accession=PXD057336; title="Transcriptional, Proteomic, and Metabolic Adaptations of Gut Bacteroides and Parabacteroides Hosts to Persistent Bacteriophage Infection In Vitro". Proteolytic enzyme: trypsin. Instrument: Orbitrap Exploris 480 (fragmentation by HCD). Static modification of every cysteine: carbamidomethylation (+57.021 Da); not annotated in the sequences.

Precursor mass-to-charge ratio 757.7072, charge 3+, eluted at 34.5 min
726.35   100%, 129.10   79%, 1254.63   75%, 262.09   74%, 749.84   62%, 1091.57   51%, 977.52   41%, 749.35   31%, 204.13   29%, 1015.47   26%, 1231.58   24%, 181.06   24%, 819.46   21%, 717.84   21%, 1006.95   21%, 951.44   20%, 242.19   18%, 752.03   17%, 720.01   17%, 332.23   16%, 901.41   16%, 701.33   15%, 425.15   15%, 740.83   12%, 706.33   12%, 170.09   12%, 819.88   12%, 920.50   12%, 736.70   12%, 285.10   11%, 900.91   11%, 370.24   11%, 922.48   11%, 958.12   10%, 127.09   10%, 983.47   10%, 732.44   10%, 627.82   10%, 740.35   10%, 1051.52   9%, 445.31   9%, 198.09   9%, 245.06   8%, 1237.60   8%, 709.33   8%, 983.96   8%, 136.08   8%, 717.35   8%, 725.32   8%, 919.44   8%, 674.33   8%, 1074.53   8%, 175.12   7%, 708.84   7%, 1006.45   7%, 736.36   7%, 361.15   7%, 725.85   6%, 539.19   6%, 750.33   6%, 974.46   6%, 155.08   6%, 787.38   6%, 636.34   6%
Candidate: IKQTYGNGETQEGTQSM(+15.99)VKR (very likely)
Intensity explained: 19%
Cleavages seen: 8 of 19
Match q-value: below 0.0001
Measured neutral mass: 2270.100 Da
Residues the ladder does not order: Y5-Q11, G13-Q15, S16-K19
Peak annotations: 136.08 imm Y, 175.12 y1, 242.19 b2, 370.24 b3, 636.34 y5, 720.01 y19 3+, 752.03 prec-NH3 3+, 900.91 y16 2+, 901.41 y16 2+ 13C, 919.44 y17-CH4SO 2+, 922.48 y8, 951.44 y17 2+, 974.46 b9-NH3, 1006.45 y18-H2O 2+, 1006.95 y18-NH3 2+, 1015.47 y18 2+, 1051.52 y9
Probably co-isolated: NM(+15.99)YNGTSGTELKGK (2+, m/z 758.36): 204.13 y2, 262.09 b2, 332.23 y3, 425.15 b3, 445.31 y4, 539.19 b4, 977.52 y10, 1091.57 y11, 1254.63 y12